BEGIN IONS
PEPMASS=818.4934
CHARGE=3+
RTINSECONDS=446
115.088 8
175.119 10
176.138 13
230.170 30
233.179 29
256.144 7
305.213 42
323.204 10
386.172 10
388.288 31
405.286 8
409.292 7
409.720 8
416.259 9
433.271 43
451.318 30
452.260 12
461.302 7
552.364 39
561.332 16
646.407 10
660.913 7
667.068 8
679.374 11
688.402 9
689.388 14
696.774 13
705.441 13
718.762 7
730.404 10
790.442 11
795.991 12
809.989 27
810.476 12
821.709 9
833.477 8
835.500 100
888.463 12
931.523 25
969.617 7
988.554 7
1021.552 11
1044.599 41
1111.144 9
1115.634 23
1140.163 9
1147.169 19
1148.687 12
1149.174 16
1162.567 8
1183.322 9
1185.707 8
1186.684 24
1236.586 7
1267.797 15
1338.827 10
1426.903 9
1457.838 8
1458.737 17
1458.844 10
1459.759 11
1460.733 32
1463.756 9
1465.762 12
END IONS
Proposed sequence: (tmtpro)-QQQEILAAK(tmtpro)PWTK(tmtpro) - 0.99
Molecular formula: C94[13C]21H188N22[15N]6O29 | Calculated monoisotopic mass: 2452.4624 Da | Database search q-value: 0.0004 | From protein: COP9 signalosome complex subunit 5 (COPS5, Q92905) | Stretches of unproven order: E4-I5, P10-W11
Assignments: {"y1": 451.32, "y2": 552.36, "y4": 835.50, "y5": 1267.80, "y6": 1338.83, "y7^2": 705.44, "b1": 433.27, "b2": 561.33, "b3": 689.39, "b5": 931.52, "b6": 1044.60, "b7": 1115.63, "b8": 1186.68, "b9^2": 809.99, "y6-H2O^2": 660.91, "cleaved tag": 305.21}

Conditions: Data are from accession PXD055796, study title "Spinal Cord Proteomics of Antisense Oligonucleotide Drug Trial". Organism: Homo sapiens. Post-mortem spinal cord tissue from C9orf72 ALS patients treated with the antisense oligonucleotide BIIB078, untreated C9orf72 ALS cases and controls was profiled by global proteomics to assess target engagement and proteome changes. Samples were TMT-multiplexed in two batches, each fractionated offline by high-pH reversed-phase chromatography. Experimental condition: run type: fraction series; material: spinal cord tissue; extract: high-pH reversed-phase peptide fraction; fraction: 23. Digestion enzyme: trypsin. Data were collected with HCD fragmentation on Orbitrap Astral.